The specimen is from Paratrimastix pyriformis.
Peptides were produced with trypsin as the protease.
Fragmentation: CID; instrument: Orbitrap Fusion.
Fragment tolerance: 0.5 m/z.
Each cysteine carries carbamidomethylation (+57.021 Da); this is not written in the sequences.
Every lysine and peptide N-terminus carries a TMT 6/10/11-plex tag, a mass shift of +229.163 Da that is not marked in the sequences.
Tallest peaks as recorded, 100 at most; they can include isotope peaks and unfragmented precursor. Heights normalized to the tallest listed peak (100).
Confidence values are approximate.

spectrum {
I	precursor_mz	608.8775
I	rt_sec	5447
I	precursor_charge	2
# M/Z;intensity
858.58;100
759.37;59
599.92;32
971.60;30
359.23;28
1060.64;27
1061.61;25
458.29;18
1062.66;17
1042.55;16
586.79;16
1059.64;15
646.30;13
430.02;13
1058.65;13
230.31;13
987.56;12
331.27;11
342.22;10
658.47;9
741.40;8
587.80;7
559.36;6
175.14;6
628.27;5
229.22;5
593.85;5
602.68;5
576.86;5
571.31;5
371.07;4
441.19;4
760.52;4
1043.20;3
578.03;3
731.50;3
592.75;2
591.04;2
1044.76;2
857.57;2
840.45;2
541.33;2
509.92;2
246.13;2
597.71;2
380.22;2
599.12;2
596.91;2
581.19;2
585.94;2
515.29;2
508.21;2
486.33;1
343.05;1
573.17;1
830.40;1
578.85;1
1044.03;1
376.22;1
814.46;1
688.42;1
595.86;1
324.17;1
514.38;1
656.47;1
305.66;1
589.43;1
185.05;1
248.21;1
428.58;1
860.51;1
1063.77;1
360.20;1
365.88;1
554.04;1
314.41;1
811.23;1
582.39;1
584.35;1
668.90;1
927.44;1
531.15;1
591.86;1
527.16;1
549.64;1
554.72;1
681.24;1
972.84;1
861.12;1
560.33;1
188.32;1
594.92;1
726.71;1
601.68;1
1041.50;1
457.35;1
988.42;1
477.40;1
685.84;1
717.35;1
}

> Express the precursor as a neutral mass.
1215.740 Da, found by subtracting 1.00728 from the m/z and multiplying the difference by 2.

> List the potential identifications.
EVTSLVLAR
Estimated confidence: 0.99

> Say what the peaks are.
y1 = 175.14; y5 = 571.31; y6 = 658.47; y8 = 858.58; y8^2 = 430.02; b3 = 559.36; b4 = 646.30; b7 = 971.60; b8 = 1042.55; y2-NH3 = 229.22; y3-NH3 = 342.22; b3-H2O = 541.33; b4-H2O = 628.27; a1 = 331.27; a5 = 731.50; b1 or y3 = 359.23; b2 or y4 = 458.29; y7 or b5 = 759.37; precursor-H2O^2 = 599.92; b3 M+1 = 560.33

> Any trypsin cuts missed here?
The peptide contains none.